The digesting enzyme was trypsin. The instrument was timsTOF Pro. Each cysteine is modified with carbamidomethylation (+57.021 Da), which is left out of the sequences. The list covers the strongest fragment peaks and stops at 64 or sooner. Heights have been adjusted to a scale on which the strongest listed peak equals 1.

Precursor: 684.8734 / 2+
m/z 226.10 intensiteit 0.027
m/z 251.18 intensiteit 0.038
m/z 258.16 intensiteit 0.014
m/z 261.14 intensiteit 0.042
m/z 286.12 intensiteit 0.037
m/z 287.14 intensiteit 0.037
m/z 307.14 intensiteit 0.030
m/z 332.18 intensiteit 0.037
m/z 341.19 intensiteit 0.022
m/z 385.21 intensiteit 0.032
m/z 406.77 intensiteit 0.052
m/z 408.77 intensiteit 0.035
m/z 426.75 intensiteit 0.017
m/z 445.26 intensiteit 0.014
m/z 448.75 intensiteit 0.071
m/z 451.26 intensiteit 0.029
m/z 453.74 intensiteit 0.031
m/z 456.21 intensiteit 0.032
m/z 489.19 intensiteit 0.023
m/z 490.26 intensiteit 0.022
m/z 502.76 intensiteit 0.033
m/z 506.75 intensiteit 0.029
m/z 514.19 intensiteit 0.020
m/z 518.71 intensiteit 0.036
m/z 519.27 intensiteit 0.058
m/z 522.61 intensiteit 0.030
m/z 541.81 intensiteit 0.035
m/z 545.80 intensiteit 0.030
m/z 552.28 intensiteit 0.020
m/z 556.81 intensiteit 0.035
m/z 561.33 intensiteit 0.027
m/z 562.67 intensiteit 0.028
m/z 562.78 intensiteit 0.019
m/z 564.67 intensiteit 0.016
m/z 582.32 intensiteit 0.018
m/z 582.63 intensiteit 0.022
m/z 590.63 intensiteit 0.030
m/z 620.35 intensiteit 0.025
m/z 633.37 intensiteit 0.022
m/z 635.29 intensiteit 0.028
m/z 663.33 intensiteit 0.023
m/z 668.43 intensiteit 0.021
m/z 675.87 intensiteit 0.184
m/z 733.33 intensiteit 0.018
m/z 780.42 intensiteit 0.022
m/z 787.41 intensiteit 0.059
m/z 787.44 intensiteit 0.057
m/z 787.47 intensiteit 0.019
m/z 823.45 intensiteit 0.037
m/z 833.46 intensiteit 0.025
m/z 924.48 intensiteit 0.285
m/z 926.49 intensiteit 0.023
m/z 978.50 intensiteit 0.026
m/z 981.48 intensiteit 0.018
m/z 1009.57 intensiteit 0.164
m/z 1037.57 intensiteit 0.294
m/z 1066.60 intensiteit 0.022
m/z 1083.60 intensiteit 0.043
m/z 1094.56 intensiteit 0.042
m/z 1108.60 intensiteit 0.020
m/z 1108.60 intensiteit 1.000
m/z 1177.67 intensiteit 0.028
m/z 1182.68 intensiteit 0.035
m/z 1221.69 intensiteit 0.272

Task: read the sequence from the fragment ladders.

Precursor record: m/z 684.8734 | charge 2+ | neutral mass 1367.732 Da.

y ladder, read from the C-terminal end, beginning with water plus a proton (19.018):
y2 261.14: +242.12 = a gap, perhaps E + L/I, or K + N
y3 332.18: +71.04 = A
y4 445.26: +113.08 = L/I
y5 582.32: +137.06 = H
y7 780.42: +198.10 = a gap, perhaps P + T
y9 1083.60: +303.18 = a gap, perhaps F + R
y10 1182.68: +99.08 = V
Interval from the last y ion to the full peptide (MH+): 186.06 = W

Beginning at a proton (1.007), read the b ions from the N-terminus:
b(n) 787.41: +786.40 = an unresolved gap
b(n) 924.48: +137.07 = H
b(n) 1037.57: +113.09 = L/I
b(n) 1108.60: +71.03 = A
b(n) 1221.69: +113.09 = L/I
Whole peptide (MH+, less water) minus the last b ion: 129.04 = E

Putting the steps together: WV(303.18 Da)(198.10 Da)HLALE. This is not a full sequence. Mass does not tell L from I, so L stands for either.

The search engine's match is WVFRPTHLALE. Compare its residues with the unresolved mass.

303.18 = FR (calculated 303.170)
198.10 = PT (calculated 198.100)
Calculated mass 1367.735 Da; observed 1367.732 Da.

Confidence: 99%
Fragment matches: 261.14 y2, 332.18 y3, 445.26 y4, 582.32 y5, 780.42 y7, 1083.60 y9, 1182.68 y10, 787.41 b6, 924.48 b7, 1037.57 b8, 1108.60 b9, 1221.69 b10, 385.21 b6-H2O++, 453.74 b7-H2O++, 545.80 b9-H2O++, 258.16 a2, 1009.57 a8, 675.87 prec-H2O++, 633.37 int PTHLAL